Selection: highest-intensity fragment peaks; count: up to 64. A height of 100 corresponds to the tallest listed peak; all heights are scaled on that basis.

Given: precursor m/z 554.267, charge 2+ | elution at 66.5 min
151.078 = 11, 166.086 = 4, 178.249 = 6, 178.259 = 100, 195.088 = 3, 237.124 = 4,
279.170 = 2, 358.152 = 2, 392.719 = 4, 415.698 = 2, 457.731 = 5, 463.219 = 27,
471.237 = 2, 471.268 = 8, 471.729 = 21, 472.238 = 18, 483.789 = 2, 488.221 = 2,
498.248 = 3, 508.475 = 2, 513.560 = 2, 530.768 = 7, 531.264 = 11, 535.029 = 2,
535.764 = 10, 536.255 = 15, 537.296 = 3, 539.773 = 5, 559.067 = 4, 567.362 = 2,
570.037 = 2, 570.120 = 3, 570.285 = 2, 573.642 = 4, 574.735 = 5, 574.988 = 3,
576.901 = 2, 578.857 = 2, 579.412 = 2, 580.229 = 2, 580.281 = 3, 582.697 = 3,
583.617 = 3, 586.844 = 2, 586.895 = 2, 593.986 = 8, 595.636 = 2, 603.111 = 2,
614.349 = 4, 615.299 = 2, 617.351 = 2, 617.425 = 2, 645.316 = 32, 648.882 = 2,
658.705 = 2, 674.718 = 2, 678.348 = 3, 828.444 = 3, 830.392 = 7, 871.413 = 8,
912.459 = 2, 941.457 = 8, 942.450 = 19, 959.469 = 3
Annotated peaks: 166.086 = y1 +F, 237.124 = y2 +A, 463.219 = y4 +PE, 498.248 = b4, 645.316 = b5 +F, 871.413 = b7 +PE, 942.450 = b8 +A, 471.729 = b8^2
Top candidate: VHNFFPEAF (prob. 98%)
Molecular formula: C55H70N12O13 | Theoretical neutral mass: 1106.5185 Da | Matched intensity: 27% | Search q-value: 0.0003 | Protein: Smoothelin (SMTN, P53814) | Position in protein: 838-846 | Observed mass: 1106.519 Da | Residues the ladder does not order: V1-F4, P6-E7

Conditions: The sample originates from Homo sapiens. Note that the peptides were measured with no protease digestion. Instrument = Orbitrap Fusion Lumos; fragmentation = CID.